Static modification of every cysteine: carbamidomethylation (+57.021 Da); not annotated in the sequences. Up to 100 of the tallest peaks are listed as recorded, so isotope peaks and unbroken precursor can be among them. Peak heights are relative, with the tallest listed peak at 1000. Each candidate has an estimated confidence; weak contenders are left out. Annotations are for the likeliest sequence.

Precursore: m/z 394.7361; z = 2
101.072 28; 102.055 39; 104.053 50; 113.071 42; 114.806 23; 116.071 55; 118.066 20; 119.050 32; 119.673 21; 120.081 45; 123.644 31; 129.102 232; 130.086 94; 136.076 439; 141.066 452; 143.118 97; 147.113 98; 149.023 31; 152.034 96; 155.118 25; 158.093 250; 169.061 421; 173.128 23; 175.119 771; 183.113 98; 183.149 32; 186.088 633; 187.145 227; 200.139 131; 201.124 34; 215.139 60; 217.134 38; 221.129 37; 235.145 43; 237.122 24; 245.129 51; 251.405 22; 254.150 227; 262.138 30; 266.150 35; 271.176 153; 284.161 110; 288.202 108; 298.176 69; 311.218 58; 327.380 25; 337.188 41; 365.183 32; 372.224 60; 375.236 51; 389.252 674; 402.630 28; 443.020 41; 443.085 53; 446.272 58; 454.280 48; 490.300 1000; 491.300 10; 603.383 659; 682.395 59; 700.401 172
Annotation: 158.09 a(2), 169.06 b(2)-NH3, 175.12 y(1), 186.09 b(2), 187.15 LT-CO internal, 215.14 LT internal, 271.18 a(3), 288.20 y(2), 372.22 y(3)-NH3, 389.25 y(3), 490.30 y(4), 491.30 y(4) iso1, 603.38 y(5), 700.40 y(6)-NH3
Best candidate: ANLTTLR
Est. probability: 98%
Modifications: none
Molecular formula: C33H61N11O11
Calculated mass: 787.4552 Da
Precursor error: +3.1 ppm
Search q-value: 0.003
Protein match: AMP-dependent synthetase/ligase domain-containing protein (HMPREF9195_02196, A0AA87NNZ4)
Residues: 333-339
Stretches of unproven order: A1-N2

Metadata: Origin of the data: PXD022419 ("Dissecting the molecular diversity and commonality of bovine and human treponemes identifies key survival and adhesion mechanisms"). Recorded for this sample: material: cell pellet. Digestion enzyme: trypsin. The peptides were measured on Q Exactive.